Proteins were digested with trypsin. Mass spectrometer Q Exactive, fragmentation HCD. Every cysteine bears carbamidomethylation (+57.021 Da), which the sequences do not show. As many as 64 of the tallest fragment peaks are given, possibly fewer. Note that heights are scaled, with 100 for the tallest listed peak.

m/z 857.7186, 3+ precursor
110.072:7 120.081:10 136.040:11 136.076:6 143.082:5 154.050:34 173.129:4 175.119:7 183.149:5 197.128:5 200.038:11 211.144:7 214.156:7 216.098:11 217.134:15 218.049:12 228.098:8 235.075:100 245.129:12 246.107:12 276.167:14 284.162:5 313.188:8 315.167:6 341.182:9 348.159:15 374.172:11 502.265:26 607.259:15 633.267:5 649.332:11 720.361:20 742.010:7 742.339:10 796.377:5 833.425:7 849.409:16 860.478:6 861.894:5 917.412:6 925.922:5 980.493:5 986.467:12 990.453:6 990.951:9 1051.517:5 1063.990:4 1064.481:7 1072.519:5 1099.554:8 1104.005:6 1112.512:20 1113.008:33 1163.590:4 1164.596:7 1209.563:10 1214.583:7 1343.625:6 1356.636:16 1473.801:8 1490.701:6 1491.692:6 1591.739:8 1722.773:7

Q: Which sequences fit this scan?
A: {"SM(ox)IPFEQMTFEDLHEAFPETR": 0.99}

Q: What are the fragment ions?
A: 175.119 y1; 276.167 y2; 502.265 y4; 649.332 y5; 720.361 y6; 849.409 y7; 986.467 y8; 1099.554 y9; 1214.583 y10; 1343.625 y11; 1490.701 y12; 1591.739 y13; 796.377 y13^2; 925.922 y15^2; 990.453 y16^2; 1063.990 y17^2; 1112.512 y18^2; 742.010 y18^3; 235.075 b2; 348.159 b3; 1722.773 b14; 861.894 b14^2; 1104.005 y18-NH3^2; 284.162 b3-CH4SO; 917.412 b15-H2O^2; 183.149 int(IP-CO); 211.144 int(IP); 217.134 int(PF-CO); 245.129 int(PF); 374.172 int(PFE); 633.267 int(PFEQM); 110.072 imm. H; 120.081 imm. F; 742.339 y18^3 13C; 990.951 y16^2 13C; 1113.008 y18^2 13C; 1491.692 y12 13C
Likely interfering peptide: SGTIFDNFLITDDEK (2+, m/z 857.91): 246.107 b3; 607.259 y5; 833.425 y7; 980.493 y8; 1209.563 y10; 1356.636 y11